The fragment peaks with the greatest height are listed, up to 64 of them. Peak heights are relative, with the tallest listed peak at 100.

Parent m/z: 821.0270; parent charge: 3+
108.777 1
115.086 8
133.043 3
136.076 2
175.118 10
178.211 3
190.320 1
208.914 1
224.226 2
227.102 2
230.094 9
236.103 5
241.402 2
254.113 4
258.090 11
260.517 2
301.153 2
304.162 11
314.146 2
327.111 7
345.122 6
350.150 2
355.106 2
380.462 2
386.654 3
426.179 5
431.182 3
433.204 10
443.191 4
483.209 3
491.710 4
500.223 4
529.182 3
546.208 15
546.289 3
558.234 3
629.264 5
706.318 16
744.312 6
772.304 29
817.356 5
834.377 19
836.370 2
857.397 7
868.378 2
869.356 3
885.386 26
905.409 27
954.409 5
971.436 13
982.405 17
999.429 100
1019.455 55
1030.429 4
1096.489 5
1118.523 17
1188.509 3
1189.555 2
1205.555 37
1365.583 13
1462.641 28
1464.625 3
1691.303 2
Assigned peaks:
- 175.12: y1 +R
- 304.16: y2 +E
- 433.20: y3 +E
- 546.29: y4 +I
- 706.32: y5 +C[Carbamidomethyl]
- 834.38: y6 +Q
- 905.41: y7 +A
- 1019.46: y8 +N
- 1118.52: y9 +V
- 1205.56: y10 +S
- 1365.58: y11 +C[Carbamidomethyl]
- 1462.64: y12 +P
- 431.18: b3 +NC[Carbamidomethyl]R
- 546.21: b4 +D
- 772.30: b6 +PE
- 386.65: b6^2
- 885.39: b7 +L
- 443.19: b7^2
- 999.43: b8 +N
- 500.22: b8^2
- 1096.49: b9 +P
- 817.36: y6-17
- 529.18: b4-17
- 982.41: b8-17
- 491.71: b8-17^2
- 744.31: a6
- 857.40: a7
- 971.44: a8
- 227.10: PE internal
- 230.09: PC[Carbamidomethyl]-28 internal
- 258.09: PC[Carbamidomethyl] internal
- 314.15: NAQ internal
- 327.11: PC[Carbamidomethyl]S-18 internal
- 345.12: PC[Carbamidomethyl]S internal
- 558.23: PC[Carbamidomethyl]SVN internal
- 133.04: imm C(cam)
Candidate: NC[Carbamidomethyl]RDPELNPC[Carbamidomethyl]SVNAQC[Carbamidomethyl]IEER (prob. 99%)
Modified residues: carbamidomethylation on C2, carbamidomethylation on C10 and carbamidomethylation on C16 | Formula: C96H157N33O37S3 | Calculated monoisotopic mass: 2460.0580 Da | Error: +0.5 ppm | Matched intensity: 88% | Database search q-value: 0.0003 | Stretches of unproven order: N1-R3, P5-E6

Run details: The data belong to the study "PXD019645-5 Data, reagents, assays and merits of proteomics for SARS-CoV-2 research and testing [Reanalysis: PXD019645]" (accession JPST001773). Proteolysis: trypsin. The instrument used was Orbitrap Fusion Lumos.